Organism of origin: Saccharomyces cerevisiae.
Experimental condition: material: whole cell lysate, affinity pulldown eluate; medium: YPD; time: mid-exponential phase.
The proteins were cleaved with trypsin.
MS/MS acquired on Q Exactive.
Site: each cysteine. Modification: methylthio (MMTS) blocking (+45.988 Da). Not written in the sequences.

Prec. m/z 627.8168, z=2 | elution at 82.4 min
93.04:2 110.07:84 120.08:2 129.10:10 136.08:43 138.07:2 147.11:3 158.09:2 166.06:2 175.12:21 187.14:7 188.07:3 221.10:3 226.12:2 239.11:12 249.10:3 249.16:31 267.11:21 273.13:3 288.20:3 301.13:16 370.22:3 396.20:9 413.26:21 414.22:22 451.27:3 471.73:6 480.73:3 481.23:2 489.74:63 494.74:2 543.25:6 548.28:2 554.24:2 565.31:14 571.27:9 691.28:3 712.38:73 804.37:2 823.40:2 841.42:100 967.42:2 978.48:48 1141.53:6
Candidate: LYHEFNYIR
P(correct): 99%
Other possibilities: -
Modified residues: none
Molecular formula: C60H83N15O15
Theoretical neutral mass: 1253.6193 Da
Error: -0.2 ppm
Protein: V-type proton ATPase subunit d (VMA6, P32366)
Species: Saccharomyces cerevisiae
Order taken from the database: none
Interpreted peaks:
110.07  imm. H
120.08  imm. F
136.08  imm. Y
158.09  y1-NH3
175.12  y1
239.11  int HE-CO
249.10  int HE-H2O
249.16  a2
267.11  int HE
273.13  int YH-CO
288.20  y2
301.13  int YH
396.20  b3-H2O
414.22  b3
451.27  y3
480.73  y7-H2O++
481.23  y7-NH3++
489.74  y7++
543.25  b4
548.28  y4-NH3
565.31  y4
571.27  y8++
712.38  y5
804.37  b6
823.40  y6-H2O
841.42  y6
978.48  y7
1141.53  y8